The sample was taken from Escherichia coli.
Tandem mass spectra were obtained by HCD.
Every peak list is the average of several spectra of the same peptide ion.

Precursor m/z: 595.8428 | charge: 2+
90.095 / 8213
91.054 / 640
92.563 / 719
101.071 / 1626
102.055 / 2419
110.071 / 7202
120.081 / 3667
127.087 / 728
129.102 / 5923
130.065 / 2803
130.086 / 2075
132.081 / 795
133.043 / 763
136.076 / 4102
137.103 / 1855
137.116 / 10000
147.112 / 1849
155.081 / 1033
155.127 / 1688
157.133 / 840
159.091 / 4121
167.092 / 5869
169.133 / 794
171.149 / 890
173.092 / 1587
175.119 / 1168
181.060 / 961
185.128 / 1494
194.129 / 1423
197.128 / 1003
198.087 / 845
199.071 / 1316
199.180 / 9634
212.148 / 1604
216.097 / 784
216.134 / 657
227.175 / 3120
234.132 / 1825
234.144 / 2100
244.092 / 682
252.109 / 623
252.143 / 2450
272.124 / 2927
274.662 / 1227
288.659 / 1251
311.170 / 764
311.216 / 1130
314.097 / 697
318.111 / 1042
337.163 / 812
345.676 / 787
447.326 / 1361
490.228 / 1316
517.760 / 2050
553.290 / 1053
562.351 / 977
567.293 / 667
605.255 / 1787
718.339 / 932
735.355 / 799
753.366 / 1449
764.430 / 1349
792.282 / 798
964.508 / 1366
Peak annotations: 155.127 y1, 212.148 y2, 311.216 y3, 447.326 y4, 562.351 y5, 764.430 y7, 964.508 y9, 227.175 b2, 137.116 y1-H2O, 199.180 a2, 102.055 immonium E
Shortlist: {"LIAEAMDK(+8)VGK(+8)": 0.99}
Modified residues: a heavy SILAC label on K8 and a heavy SILAC label on K11
Protein match: Chaperonin GroEL (groEL, P0A6F5)
Residues: 161-171
Order not shown by the fragments: A3-E4, A5-M6